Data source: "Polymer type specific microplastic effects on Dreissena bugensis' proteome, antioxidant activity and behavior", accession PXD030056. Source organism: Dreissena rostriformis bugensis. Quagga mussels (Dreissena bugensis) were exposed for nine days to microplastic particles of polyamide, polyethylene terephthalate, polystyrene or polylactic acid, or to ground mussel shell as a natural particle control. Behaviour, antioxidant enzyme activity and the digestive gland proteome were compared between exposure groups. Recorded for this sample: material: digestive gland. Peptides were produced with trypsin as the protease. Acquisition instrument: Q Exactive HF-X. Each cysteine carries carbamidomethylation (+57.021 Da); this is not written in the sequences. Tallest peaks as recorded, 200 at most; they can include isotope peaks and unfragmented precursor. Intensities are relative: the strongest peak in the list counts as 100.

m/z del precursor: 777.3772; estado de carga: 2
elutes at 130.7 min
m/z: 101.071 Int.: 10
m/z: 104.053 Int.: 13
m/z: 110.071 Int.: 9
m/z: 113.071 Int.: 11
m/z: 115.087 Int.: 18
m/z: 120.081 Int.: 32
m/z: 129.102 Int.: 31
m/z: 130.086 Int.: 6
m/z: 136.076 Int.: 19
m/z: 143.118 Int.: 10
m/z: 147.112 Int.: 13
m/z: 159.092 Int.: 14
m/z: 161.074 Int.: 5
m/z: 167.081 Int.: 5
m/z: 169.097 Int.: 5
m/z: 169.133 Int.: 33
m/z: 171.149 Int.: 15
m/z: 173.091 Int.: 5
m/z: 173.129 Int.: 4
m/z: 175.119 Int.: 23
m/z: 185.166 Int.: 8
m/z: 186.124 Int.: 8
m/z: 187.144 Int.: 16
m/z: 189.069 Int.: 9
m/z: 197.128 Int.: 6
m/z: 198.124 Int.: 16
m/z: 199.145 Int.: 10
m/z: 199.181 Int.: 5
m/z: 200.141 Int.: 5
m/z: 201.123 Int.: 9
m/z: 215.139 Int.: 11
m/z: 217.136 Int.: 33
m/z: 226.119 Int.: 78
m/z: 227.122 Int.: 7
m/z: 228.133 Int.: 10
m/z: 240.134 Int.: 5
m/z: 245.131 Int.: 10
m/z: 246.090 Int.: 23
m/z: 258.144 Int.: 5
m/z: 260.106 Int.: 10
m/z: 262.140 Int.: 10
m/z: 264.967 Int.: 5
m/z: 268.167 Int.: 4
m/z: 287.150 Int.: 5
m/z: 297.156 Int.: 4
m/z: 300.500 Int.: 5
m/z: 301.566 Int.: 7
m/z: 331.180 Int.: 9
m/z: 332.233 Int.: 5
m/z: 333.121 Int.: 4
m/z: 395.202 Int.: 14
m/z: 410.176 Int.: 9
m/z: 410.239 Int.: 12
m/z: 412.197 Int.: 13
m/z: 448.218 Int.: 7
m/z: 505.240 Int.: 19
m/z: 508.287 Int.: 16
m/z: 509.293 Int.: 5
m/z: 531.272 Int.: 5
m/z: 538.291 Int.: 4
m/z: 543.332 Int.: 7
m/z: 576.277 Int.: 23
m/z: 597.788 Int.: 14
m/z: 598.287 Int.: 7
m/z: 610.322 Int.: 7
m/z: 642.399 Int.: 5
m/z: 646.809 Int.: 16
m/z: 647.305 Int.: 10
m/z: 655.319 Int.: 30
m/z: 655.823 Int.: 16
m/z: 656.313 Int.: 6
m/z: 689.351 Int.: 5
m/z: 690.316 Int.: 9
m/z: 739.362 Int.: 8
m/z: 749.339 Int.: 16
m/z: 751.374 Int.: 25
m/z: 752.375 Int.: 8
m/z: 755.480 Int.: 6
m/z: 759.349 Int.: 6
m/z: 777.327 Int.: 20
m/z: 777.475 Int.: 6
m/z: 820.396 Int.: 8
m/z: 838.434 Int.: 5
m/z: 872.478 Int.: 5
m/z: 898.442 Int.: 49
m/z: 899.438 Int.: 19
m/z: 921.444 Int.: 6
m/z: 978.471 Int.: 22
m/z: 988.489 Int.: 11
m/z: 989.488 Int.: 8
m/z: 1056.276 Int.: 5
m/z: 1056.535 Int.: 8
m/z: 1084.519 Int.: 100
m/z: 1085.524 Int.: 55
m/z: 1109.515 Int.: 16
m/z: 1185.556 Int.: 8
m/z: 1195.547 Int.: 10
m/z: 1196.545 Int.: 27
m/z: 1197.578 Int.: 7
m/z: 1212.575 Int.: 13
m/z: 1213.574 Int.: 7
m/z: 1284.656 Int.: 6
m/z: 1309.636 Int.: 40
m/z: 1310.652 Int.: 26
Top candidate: IMPQWFNELGYR, 0.90
Formula: C73H104N18O18S
Theoretical neutral mass: 1552.7497 Da
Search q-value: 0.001
From protein: Sulfatase N-terminal domain-containing protein (DPMN_103461, A0A9D4H9T5)
Residues: 107-118
Neutral mass: 1552.740 Da
Order not fixed by the main ion series: I1-M2, N7-E8, G10-Y11
Peak assignments: 175.119 -> y1, 395.202 -> y3, 508.287 -> y4, 751.374 -> y6, 898.442 -> y7, 1084.519 -> y8, 1212.575 -> y9, 1309.636 -> y10, 655.319 -> y10++, 245.131 -> b2, 656.313 -> b5, 1195.547 -> y9-NH3, 597.788 -> y9-H2O++, 646.809 -> y10-NH3++, 217.136 -> a2, 412.197 -> int. PQW, 101.071 -> imm(Q), 104.053 -> imm(M), 120.081 -> imm(F), 136.076 -> imm(Y), 159.092 -> imm(W), 509.293 -> y4 isotope, 598.287 -> y9-H2O++ isotope, 647.305 -> y10-NH3++ isotope, 655.823 -> y10++ isotope, 752.375 -> y6 isotope, 899.438 -> y7 isotope, 1085.524 -> y8 isotope, 1213.574 -> y9 isotope
Apparently also in the isolation window: GMGLSMGTMIAGWDK (2+, m/z 777.86): 147.112 -> y1, 189.069 -> b2, 246.090 -> b3, 262.140 -> y2, 448.218 -> y3, 505.240 -> y4, 576.277 -> y5, 820.396 -> y7, 921.444 -> y8, 978.471 -> y9, 1109.515 -> y10, 1196.545 -> y11